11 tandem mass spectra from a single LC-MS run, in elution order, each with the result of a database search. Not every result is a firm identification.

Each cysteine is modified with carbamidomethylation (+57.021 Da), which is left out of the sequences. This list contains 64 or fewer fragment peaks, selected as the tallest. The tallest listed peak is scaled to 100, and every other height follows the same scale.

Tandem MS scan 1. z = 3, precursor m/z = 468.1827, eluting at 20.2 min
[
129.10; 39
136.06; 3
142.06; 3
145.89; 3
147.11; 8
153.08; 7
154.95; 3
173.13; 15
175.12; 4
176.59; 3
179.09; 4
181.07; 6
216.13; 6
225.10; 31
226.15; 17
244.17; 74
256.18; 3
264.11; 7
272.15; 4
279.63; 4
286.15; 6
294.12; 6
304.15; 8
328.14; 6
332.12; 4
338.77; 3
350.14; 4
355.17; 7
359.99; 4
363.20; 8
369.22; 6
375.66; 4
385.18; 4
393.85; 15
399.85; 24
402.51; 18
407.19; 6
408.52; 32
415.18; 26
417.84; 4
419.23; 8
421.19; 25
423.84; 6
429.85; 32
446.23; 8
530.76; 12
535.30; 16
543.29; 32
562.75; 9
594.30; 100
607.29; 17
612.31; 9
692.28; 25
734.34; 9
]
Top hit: KPS[Phospho]GDS[Phospho]QPSSPR (85%); or other (15%)
Molecular formula: C50H85N17O26P2; Protein match: Rho GTPase-activating protein 39 (ARHGAP39, Q9C0H5); Protein positions: 294-305; Organism: Homo sapiens
Marked peaks: 175.12: y1, 446.23: y4, 543.29: y5, 272.15: y5²⁺, 226.15: b2

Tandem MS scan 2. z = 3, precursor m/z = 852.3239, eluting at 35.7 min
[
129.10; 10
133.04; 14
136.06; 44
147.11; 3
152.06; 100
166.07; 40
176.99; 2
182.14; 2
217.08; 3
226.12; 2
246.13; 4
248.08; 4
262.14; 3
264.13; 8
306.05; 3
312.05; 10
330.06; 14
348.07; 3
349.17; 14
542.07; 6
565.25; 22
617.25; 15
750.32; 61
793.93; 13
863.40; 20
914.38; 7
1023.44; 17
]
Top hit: ERDSELS[Phospho]DTDSGCCLGQSESDK (50%); or ERDSELSDTDS[Phospho]GCCLGQSESDK (25%); or ERDSELSDT[Phospho]DSGCCLGQSESDK (10%); or other (15%)
Protein match: E3 ubiquitin-protein ligase UHRF1 (UHRF1, Q96T88); Protein positions: 85-106; Organism: Homo sapiens
Marked peaks under the best match: 147.11: y1, 262.14: y2, 349.17: y3, 565.25: y5, 750.32: y7, 863.40: y8, 1023.44: y9, 617.25: b5, 129.10: y1-H2O, 914.38: b8-H3PO4, 133.04: imm. C(cam)

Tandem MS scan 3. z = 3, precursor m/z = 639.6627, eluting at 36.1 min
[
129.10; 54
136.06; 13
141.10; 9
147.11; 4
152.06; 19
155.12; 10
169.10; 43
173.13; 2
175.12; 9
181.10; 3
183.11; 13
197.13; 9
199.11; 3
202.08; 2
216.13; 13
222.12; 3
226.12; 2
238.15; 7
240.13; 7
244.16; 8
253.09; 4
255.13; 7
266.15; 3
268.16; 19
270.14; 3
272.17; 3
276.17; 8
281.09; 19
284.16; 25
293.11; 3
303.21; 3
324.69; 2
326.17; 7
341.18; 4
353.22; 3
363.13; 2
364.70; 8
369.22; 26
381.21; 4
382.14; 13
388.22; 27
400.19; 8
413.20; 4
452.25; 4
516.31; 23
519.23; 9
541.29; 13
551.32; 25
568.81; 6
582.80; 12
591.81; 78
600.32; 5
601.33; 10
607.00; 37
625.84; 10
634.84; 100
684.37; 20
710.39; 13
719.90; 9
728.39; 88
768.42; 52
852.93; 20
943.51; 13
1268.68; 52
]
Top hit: S[Phospho]LTPAVPVESKPDKPSGK (98%)
Molecular formula: C81H138N21O30P; Protein match: Calpastatin (CAST, P20810); Protein positions: 133-150; Organism: Homo sapiens
Marked peaks: 147.11: y1, 388.22: y4, 516.31: y5, 728.39: y7, 364.70: y7²⁺, 943.51: y9, 1268.68: y12, 634.84: y12²⁺, 684.37: y13²⁺, 719.90: y14²⁺, 768.42: y15²⁺, 281.09: b2, 382.14: b3, 129.10: y1-H2O, 710.39: y7-H2O, 625.84: y12-H2O²⁺, 183.11: b2-H3PO4, 284.16: b3-H3PO4, 381.21: b4-H3PO4, 452.25: b5-H3PO4, 551.32: b6-H3PO4, 253.09: a2, 607.00: precursor-H3PO4³⁺, 141.10: int. PA-CO, 169.10: int. PA, 181.10: int. TP-H2O, 197.13: int. VP, 199.11: int. TP, 216.13: int. SK, 268.16: int. PAV, 270.14: int. TPA, 326.17: int. PVE, 341.18: int. KPD, 413.20: int. PVES, 541.29: int. PVESK

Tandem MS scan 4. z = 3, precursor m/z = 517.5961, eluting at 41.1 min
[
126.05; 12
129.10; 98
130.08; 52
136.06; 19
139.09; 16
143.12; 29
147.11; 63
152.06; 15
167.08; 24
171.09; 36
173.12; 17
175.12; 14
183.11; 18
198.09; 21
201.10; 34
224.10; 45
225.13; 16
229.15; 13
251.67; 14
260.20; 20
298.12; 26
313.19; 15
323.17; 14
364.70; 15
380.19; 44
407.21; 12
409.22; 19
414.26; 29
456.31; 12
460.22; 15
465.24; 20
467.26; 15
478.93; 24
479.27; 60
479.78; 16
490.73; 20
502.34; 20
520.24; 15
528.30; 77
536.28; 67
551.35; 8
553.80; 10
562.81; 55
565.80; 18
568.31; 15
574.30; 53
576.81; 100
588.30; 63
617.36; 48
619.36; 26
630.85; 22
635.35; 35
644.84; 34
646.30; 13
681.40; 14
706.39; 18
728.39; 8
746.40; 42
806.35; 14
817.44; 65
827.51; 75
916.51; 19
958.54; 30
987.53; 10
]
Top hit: QSLS[Phospho]PMSQRPVLK (95%)
Molecular formula: C63H112N19O22PS; Protein match: Protein diaphanous homolog 3 (DIAPH3, Q9NSV4); Protein positions: 1090-1102; Organism: Homo sapiens
Marked peaks: 147.11: y1, 260.20: y2, 456.31: y4, 827.51: y7, 414.26: y7²⁺, 958.54: y8, 479.78: y8²⁺, 528.30: y9²⁺, 646.30: b11²⁺, 129.10: y1-H2O, 130.08: y1-NH3, 562.81: y10-H3PO4²⁺, 619.36: y11-H3PO4²⁺, 198.09: b2-H2O
Probable second peptide in the scan: S[Phospho]PGVAAAVAEDGGLKK (3+, m/z 517.26): 502.34: y5, 617.36: y6, 746.40: y7, 817.44: y8, 916.51: y9

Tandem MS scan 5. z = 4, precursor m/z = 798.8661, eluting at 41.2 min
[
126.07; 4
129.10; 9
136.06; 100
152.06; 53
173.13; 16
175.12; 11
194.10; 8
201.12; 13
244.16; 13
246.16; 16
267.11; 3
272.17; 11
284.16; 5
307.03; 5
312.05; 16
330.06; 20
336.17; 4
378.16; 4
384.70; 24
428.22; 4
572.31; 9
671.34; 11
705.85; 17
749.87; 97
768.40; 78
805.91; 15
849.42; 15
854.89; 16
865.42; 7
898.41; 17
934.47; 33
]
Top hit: ISLTSLHSASSNTSLSGHRGS[Phospho]PS[Phospho]PPQAEAR (60%); or ISLTSLHSASSNTSLS[Phospho]GHRGSPS[Phospho]PPQAEAR (20%); or other (20%)
Marked peaks under the best match: 175.12: y1, 246.16: y2, 671.34: y6, 336.17: y6²⁺, 768.40: y7, 384.70: y7²⁺, 201.12: b2, 428.22: y4-H2O, 934.47: y9-H3PO4, 854.89: y16-H3PO4²⁺, 898.41: y17-H3PO4²⁺, 173.13: a2

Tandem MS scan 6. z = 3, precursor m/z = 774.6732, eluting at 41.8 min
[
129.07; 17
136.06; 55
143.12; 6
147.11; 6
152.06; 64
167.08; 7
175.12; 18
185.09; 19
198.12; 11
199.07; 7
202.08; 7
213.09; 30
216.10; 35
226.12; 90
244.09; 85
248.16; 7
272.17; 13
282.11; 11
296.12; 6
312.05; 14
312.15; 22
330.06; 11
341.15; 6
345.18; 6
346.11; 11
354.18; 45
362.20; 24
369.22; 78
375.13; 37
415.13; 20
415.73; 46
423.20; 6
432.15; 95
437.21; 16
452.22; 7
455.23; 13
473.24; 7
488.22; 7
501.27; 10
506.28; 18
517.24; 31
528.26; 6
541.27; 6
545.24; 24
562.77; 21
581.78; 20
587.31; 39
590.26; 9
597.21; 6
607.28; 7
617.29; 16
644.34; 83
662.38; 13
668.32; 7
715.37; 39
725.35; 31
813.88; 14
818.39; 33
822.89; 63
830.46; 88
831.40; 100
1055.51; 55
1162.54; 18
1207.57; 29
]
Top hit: NEMGIPQQTTS[Phospho]PENAGPQNTK (95%)
Molecular formula: C91H149N28O39PS; Protein match: Disks large-associated protein 5 (DLGAP5, Q15398); Protein positions: 652-672; Organism: Homo sapiens
Marked peaks: 147.11: y1, 248.16: y2, 362.20: y3, 587.31: y5, 644.34: y6, 715.37: y7, 1055.51: y10, 528.26: y10²⁺, 244.09: b2, 375.13: b3, 432.15: b4, 545.24: b5, 345.18: y3-NH3, 473.24: y4-NH3, 562.77: y11-H3PO4²⁺, 415.13: b4-NH3, 216.10: a2, 517.24: a5, 226.12: int. AGP, 341.15: int. PEN, 354.18: int. PQQ, 455.23: int. PQQT

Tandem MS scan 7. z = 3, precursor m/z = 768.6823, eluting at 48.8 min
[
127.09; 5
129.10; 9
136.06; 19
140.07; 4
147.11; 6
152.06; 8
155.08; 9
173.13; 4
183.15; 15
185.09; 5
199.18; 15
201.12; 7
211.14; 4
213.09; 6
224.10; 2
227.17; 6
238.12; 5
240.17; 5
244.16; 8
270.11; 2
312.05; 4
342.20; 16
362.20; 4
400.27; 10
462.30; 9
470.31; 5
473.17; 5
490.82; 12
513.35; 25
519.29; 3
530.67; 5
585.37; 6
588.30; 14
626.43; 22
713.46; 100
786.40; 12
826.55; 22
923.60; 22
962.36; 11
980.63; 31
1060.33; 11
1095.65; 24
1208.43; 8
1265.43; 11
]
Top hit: ETADS[Phospho]HENNMDGPISLIRPK (65%); or ET[Phospho]ADSHENNMDGPISLIRPK (30%)
Protein match: Zinc finger protein Helios (IKZF2, Q9UKS7); Protein positions: 371-390; Organism: Homo sapiens
Marked peaks under the best match: 147.11: y1, 244.16: y2, 400.27: y3, 513.35: y4, 626.43: y5, 713.46: y6, 826.55: y7, 923.60: y8, 462.30: y8²⁺, 980.63: y9, 490.82: y9²⁺, 1095.65: y10, 129.10: y1-H2O, 213.09: b2-H2O, 1060.33: b9-H2O, 530.67: b9-H2O²⁺, 127.09: int. GP-CO, 155.08: int. GP, 173.13: int. IS-CO, 183.15: int. PI-CO, 199.18: int. LI-CO, 201.12: int. IS, 211.14: int. PI, 227.17: int. LI, 270.11: int. DGP, 470.31: int. SLIR

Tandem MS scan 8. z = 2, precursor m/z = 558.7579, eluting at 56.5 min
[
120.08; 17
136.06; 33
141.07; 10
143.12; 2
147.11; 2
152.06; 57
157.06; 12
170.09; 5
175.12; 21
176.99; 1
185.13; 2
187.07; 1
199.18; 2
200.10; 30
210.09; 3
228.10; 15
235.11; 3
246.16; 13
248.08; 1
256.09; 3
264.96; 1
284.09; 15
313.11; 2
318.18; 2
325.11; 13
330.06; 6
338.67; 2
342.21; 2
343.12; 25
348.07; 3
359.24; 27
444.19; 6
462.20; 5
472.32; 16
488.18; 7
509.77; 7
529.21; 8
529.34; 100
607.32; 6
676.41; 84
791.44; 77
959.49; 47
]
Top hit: SS[Phospho]ADFGLLAR (70%); or S[Phospho]SADFGLLAR (30%)
Protein match: Exocyst complex component 3-like protein 2 (EXOC3L2, Q2M3D2); Protein positions: 100-109; Organism: Homo sapiens
Marked peaks under the best match: 175.12: y1, 246.16: y2, 359.24: y3, 472.32: y4, 529.34: y5, 676.41: y6, 791.44: y7, 342.21: y3-NH3, 157.06: b2-H3PO4, 228.10: b3-H3PO4, 343.12: b4-H3PO4, 509.77: precursor-H3PO4²⁺, 185.13: int. LA, 187.07: int. AD, 318.18: int. FGL, 120.08: imm. F

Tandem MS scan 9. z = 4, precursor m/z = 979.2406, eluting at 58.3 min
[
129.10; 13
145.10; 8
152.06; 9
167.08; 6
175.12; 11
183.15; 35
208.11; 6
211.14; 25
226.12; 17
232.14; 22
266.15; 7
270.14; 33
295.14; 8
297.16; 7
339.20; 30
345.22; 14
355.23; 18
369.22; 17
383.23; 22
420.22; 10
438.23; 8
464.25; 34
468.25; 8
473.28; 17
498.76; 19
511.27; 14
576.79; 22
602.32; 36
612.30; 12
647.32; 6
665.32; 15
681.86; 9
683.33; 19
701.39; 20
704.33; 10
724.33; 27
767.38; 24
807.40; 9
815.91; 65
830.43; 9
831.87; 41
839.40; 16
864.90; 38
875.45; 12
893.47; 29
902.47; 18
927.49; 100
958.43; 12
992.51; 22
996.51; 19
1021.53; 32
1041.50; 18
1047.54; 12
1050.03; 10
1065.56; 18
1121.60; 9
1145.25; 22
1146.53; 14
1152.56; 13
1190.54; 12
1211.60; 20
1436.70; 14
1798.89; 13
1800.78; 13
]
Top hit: TAPLPPASQTTPLQMALNGKPAPPPQSQS[Phospho]PEVEQLGR (99%)
Molecular formula: C167H274N47O57PS; Protein match: Nuclear pore complex protein Nup98-Nup96 (NUP98, P52948); Protein positions: 906-942; Organism: Homo sapiens
Marked peaks: 175.12: y1, 232.14: y2, 345.22: y3, 473.28: y4, 602.32: y5, 701.39: y6, 830.43: y7, 927.49: y8, 464.25: y8²⁺, 864.90: y15²⁺, 1041.50: y19²⁺, 270.14: b3, 383.23: b4, 1065.56: b11, 996.51: y9-H3PO4, 498.76: y9-H3PO4²⁺, 1211.60: y11-H3PO4, 1436.70: y13-H3PO4, 767.38: y14-H3PO4²⁺, 815.91: y15-H3PO4²⁺, 1798.89: y17-H3PO4, 992.51: y19-H3PO4²⁺, 1047.54: b11-H2O, 145.10: a2, 355.23: a4, 183.15: int. PL-CO, 211.14: int. PL, 226.12: int. PQ, 266.15: int. PPA, 339.20: int. PLQ, 420.22: int. PPPQ

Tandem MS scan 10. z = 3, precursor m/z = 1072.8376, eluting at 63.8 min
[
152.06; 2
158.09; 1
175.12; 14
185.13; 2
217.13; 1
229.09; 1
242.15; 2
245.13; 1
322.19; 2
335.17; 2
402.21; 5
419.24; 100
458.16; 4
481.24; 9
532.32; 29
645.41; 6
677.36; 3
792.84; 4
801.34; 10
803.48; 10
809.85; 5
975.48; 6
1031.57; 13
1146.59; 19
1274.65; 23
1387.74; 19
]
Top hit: PGPTQTLS[Phospho]PNGENNNDIIQDNNGTIIPFR (80%); or PGPTQT[Phospho]LSPNGENNNDIIQDNNGTIIPFR (10%)
Protein match: Microtubule-associated protein RP/EB family member 2 (MAPRE2, Q15555); Protein positions: 2-30; Organism: Homo sapiens
Marked peaks under the best match: 175.12: y1, 322.19: y2, 419.24: y3, 532.32: y4, 645.41: y5, 803.48: y7, 1031.57: y9, 1146.59: y10, 1274.65: y11, 1387.74: y12, 481.24: b5, 158.09: y1-NH3, 402.21: y3-NH3, 335.17: b4-H2O, 677.36: b7-H2O, 975.48: b10-H3PO4, 217.13: int. PF-CO, 229.09: int. NN, 242.15: int. IQ, 245.13: int. PF, 458.16: int. NNND

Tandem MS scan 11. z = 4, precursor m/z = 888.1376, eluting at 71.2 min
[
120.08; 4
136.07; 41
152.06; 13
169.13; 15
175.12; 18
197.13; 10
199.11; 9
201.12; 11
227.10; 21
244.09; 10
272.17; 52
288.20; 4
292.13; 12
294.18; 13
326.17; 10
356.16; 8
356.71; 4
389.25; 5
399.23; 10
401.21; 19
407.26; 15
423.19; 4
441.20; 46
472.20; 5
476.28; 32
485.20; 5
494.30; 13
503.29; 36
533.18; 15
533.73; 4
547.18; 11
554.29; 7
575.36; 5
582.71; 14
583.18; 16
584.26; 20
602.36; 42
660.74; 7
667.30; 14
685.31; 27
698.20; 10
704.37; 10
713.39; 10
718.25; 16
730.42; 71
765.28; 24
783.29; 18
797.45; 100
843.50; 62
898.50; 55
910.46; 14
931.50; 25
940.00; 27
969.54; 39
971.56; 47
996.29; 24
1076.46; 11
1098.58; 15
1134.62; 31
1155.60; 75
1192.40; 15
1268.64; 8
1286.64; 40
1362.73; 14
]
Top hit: KGS[Phospho]DDDGGDS[Phospho]PVQDIDTPEVDLYQLQVNTLR (99%)
Molecular formula: C142H227N39O63P2; Protein match: Histone deacetylase complex subunit SAP30 (SAP30, O75446); Protein positions: 129-159; Organism: Homo sapiens
Marked peaks: 175.12: y1, 288.20: y2, 389.25: y3, 503.29: y4, 602.36: y5, 730.42: y6, 843.50: y7, 971.56: y8, 1134.62: y9, 1362.73: y11, 698.20: b6, 713.39: y6-NH3, 356.71: y6-H2O²⁺, 485.20: b5-H3PO4, 996.29: b10-H3PO4, 547.18: b11-H3PO4²⁺, 1192.40: b12-H3PO4, 660.74: b13-H3PO4²⁺, 718.25: b14-H3PO4²⁺, 326.17: int. PEV, 441.20: int. PEVD

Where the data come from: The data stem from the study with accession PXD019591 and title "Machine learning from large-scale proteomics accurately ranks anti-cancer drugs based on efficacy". The biological source of the sample is Homo sapiens. Experimental condition: material: cancer cell line. Protease used: trypsin. The mass spectrometer was Q Exactive Plus.